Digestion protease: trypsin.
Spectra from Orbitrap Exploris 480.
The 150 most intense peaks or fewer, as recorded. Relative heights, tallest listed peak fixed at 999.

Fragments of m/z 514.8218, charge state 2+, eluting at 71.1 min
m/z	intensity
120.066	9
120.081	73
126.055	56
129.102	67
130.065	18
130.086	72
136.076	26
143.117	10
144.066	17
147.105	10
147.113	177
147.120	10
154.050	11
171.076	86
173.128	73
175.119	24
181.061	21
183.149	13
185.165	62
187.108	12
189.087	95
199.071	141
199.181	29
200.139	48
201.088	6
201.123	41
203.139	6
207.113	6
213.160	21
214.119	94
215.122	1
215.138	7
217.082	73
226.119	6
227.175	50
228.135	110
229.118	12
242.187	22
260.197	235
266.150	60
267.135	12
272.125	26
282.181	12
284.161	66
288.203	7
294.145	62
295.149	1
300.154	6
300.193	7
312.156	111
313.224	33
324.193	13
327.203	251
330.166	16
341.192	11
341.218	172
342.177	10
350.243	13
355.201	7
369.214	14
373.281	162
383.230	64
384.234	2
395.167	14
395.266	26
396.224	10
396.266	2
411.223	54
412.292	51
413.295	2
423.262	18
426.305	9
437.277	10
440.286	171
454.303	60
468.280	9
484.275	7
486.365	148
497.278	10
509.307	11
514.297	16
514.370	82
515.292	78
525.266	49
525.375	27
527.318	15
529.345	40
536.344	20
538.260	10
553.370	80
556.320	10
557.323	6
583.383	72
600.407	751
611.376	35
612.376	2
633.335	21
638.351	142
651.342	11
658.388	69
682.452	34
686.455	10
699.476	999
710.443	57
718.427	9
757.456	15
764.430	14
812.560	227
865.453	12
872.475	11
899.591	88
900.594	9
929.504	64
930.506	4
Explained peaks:
y1+ +K: 147.11
y2+ +L: 260.20
y3+ +L: 373.28
y4+ +L: 486.37
y5+ +N: 600.41
y6+ +V: 699.48
y6++: 350.24
y7+ +I: 812.56
y8+ +S: 899.59
b2+ +ES: 217.08
b3+ +I: 330.17
y1-H2O+: 129.10
y1-NH3+: 130.09
y2-H2O+: 242.19
y5-NH3+: 583.38
y6-NH3+: 682.45
b2-H2O+: 199.07
b3-H2O+: 312.16
b4-H2O+: 411.22
b5-H2O+: 525.27
b6-H2O+: 638.35
a2+: 189.09
internal SI-CO: 173.13
internal IV-CO: 185.17
internal LL-CO: 199.18
internal NL-CO: 200.14
internal SI: 201.12
internal IV: 213.16
internal VN: 214.12
internal LL: 227.18
internal NL: 228.14
internal SIV-H2O: 282.18
internal SIV: 300.19
internal IVN: 327.20
internal NLL: 341.22
internal IVNL: 440.29
internal NLLL: 454.30
internal VN isotope: 215.12
y8+ isotope: 900.59
Candidate: ESIVNLLLK
How sure: 0.99
Next best: -
Modified residues: none | Chemical formula: C47H85N11O14 | Monoisotopic mass: 1027.6277 Da | Precursor error: +1.3 ppm | Explained intensity: 74% | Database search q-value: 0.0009 | Stretches of unproven order: none